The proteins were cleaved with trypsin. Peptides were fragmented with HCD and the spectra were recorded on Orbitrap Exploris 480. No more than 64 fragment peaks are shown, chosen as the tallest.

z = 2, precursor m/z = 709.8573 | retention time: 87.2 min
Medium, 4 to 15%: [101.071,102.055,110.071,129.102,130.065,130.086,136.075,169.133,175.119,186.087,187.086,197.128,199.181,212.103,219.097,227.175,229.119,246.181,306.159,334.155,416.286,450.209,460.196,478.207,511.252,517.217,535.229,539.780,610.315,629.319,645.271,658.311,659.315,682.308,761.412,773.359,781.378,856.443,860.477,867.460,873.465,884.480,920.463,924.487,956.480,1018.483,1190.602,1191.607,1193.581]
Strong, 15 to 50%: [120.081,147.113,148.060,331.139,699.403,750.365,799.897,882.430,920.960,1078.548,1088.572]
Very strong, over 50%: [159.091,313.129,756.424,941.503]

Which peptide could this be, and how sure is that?
#1 GSWFGQGPGEGIVK 0.99

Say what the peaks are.
* 101.071 = Imm-Q
* 102.055 = Imm-E
* 120.081 = Imm-F
* 129.102 = y1-H2O
* 130.086 = y1-NH3
* 147.113 = y1
* 159.091 = Imm-W
* 186.087 = internal GQ
* 212.103 = internal GPG
* 246.181 = y2
* 306.159 = internal WF-CO
* 313.129 = b3-H2O
* 331.139 = b3
* 334.155 = internal WF
* 416.286 = y4
* 460.196 = b4-H2O
* 478.207 = b4
* 517.217 = b5-H2O
* 535.229 = b5
* 629.319 = y12-NH3 2+
* 645.271 = b6-H2O
* 699.403 = y7
* 756.424 = y8
* 867.460 = y9-NH3
* 884.480 = y9
* 941.503 = y10
* 1088.572 = y11